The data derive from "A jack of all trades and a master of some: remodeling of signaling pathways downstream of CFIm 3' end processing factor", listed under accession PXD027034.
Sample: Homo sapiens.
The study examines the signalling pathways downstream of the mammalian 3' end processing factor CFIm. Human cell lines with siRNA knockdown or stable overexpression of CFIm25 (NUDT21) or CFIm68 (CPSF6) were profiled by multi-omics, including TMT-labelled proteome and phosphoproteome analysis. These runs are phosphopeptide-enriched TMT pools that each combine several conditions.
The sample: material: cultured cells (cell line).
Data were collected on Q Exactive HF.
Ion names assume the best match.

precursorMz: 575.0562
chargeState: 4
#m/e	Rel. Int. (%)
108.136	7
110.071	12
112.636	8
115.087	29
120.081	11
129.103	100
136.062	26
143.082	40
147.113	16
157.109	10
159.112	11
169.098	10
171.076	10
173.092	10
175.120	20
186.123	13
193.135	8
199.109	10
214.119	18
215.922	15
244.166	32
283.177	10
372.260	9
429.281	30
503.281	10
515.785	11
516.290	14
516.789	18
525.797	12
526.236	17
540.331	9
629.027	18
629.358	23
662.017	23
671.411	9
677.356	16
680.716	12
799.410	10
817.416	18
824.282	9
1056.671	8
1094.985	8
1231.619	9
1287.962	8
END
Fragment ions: none made
Best candidate: no confident match